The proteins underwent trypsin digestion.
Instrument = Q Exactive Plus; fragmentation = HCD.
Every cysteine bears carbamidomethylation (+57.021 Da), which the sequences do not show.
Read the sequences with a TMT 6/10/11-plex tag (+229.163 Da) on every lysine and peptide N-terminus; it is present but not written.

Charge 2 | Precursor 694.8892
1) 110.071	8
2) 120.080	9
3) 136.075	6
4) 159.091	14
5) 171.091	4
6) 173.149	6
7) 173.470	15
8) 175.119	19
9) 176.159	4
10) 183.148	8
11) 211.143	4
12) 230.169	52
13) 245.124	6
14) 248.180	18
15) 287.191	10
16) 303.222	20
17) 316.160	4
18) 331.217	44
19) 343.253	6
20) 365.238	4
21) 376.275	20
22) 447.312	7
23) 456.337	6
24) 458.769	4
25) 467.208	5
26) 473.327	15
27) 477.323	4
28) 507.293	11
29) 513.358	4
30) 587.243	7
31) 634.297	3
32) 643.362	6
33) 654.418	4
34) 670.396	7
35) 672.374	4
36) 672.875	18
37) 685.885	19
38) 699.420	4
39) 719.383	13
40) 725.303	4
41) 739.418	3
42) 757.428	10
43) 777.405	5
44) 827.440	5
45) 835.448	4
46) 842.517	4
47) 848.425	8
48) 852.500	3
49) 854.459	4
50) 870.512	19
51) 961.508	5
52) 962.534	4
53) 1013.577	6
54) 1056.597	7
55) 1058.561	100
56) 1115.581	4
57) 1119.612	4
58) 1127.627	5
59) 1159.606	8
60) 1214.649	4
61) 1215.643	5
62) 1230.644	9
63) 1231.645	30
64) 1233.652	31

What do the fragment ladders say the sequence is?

The precursor ion (m/z 694.8892, charge 2+) has a neutral mass of 1387.764 Da.

With water plus a proton (19.018) as the starting point, the y ladder from the C-terminus reads:
y1 175.119: +156.101 = R
y? 719.383: +544.264 = an unassigned stretch
y? 848.425: +129.042 = E
y? 961.508: +113.083 = L/I
y? 1058.561: +97.053 = P
Between the last y ion and the whole peptide (MH+): 330.21 = T with the terminal +229.16

b ladder from the N-terminus, baseline proton = 1.007:
b1 331.217: +330.210 = T with the terminal +229.16
b? 670.396: +339.179 = an unassigned stretch
b? 757.428: +87.032 = S
b? 870.512: +113.084 = L/I
b? 1056.597: +186.085 = W
b? 1127.627: +71.030 = A
b? 1214.649: +87.022 = S
Gap between the last b ion and the whole peptide (MH+, less water): 156.11 = R

Answer: the peptide is TPIESLWASR, with calculated mass 1387.766 Da. Caveat: nothing in these steps tells L from I.

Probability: 0.99
Ion assignments:
mz,ion
159.091,Imm-W
175.119,y1
183.148,internal PI-CO
211.143,internal PI
230.169,cleaved tag
245.124,y2-NH3
303.222,a1
316.160,y3-NH3
331.217,b1
513.358,a3
670.396,b4
685.885,parent-H2O++
719.383,y6
739.418,b5-H2O
757.428,b5
842.517,a6
848.425,y7
852.500,b6-H2O
870.512,b6
961.508,y8
1056.597,b7
1058.561,y9
1127.627,b8
1214.649,b9
1215.643,b9 isotope